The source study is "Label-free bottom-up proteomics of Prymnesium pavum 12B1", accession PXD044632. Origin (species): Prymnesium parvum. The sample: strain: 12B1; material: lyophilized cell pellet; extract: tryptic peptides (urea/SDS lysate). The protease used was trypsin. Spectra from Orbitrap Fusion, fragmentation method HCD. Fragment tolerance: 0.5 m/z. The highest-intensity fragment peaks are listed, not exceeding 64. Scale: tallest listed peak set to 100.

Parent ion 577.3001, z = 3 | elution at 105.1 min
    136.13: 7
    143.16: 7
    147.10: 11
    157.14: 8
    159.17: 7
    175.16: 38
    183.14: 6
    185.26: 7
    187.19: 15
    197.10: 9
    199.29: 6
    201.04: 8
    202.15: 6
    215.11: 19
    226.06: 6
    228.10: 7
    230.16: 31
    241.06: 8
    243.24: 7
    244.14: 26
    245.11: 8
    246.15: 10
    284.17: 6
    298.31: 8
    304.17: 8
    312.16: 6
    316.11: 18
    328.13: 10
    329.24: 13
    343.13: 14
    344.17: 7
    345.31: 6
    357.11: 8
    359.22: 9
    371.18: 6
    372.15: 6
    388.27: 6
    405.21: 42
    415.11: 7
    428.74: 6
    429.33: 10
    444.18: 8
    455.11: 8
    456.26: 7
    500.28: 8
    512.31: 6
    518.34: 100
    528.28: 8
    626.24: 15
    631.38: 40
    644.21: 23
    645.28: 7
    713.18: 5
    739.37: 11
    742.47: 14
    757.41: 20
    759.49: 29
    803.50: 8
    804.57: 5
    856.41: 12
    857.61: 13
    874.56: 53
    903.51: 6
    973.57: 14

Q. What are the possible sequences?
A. TQVDEALVDQLITER
Confidence: confident, 99%

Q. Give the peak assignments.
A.
518.34	y4
874.56	y7
405.21	y3
631.38	y5
175.16	y1
230.16	b2
759.49	y6
644.21	y11(2+) or b6
757.41	b7
626.24	b6-H2O
973.57	y8
329.24	b3
856.41	b8
739.37	b7-H2O
500.28	y4-H2O
157.14	y1-H2O
304.17	y2
444.18	b4
388.27	y3-NH3
312.16	b3-NH3

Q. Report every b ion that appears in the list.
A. b2, b3, b4, b7 and b8.